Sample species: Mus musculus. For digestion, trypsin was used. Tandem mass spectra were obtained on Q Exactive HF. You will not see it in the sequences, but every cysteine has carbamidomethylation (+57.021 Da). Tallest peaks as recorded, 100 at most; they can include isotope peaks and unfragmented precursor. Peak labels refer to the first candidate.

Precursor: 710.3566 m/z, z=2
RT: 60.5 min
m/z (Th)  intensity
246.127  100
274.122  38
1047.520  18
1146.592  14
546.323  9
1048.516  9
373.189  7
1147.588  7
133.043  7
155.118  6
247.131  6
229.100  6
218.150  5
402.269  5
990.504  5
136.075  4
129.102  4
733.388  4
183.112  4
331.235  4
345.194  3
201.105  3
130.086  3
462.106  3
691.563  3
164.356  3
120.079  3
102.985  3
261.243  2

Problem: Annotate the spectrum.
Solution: 218.150 [y2], 331.235 [y3], 402.269 [y4], 546.323 [y6], 990.504 [y10], 1047.520 [y11], 1146.592 [y12], 274.122 [b2], 373.189 [b3], 129.102 [y1-H2O], 130.086 [y1-NH3], 133.043 [a1], 246.127 [a2], 345.194 [a3], 247.131 [a2 13C], 1048.516 [y11 13C], 1147.588 [y12 13C]

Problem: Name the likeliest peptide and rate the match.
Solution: CIVGSGNWGSAIAK
Posterior probability: 99%

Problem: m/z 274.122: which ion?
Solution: m/z 274.122 is assigned as b2, that is, the first 2 residues (CI), charge 1+.

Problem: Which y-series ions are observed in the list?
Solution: y2, y3, y4, y6, y10, y11 and y12.

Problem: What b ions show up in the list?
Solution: b2 and b3.

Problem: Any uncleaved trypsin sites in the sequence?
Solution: No missed sites.